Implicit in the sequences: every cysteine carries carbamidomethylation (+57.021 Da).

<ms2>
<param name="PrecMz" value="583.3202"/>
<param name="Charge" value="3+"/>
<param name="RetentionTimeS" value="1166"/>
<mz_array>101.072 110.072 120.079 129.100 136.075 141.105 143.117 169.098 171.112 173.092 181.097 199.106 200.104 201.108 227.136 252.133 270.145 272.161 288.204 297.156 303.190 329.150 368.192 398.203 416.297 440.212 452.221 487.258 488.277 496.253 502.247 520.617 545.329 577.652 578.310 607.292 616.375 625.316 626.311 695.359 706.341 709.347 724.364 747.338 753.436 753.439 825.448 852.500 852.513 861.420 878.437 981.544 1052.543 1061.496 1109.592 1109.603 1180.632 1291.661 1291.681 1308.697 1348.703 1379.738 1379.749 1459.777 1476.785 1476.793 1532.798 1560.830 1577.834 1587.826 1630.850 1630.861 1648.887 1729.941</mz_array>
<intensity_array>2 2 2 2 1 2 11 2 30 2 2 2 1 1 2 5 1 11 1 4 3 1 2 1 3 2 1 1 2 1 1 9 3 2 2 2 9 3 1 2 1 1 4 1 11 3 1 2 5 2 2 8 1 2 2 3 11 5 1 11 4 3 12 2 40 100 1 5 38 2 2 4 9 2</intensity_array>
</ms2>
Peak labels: y3 416.297, y5 616.375, y6 753.436, y7 852.500, y8 981.544, y9 1109.603, y10 1180.632, y11 1308.697, y12 1379.738, y13 1476.793, y14 1577.834, y15 1648.887, b2 171.112, b3 272.161, y1-H2O 129.100, y11-NH3 1291.681, y13-NH3 1459.777, y15-H2O 1630.861, b9-H2O 878.437, a2 143.117, PA internal 169.098, AT internal 173.092, TP-H2O internal 181.097, TP internal 199.106, AQ internal 200.104, ATP-H2O internal 252.133, ATP internal 270.145, PAQ internal 297.156, PAQA internal 368.192, TPAQ internal 398.203, PAQAQ internal 496.253, Imm-H 110.072
Best hit: VATPAQAQEVHAELRK
Probability correct: 0.99
Other possibilities: -
PTMs: none
Calculated mass: 1746.9377 Da
Matched intensity: 68%
Measured neutral mass: 1746.939 Da
Residues the ladder does not order: A12-E13, L14-K16

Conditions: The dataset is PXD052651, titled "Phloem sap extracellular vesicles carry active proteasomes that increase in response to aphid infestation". Biological source: Cucumis melo var. momordica. Conditions of this sample: material: phloem sap extracellular vesicles. Protease: trypsin. Acquired on TripleTOF 5600.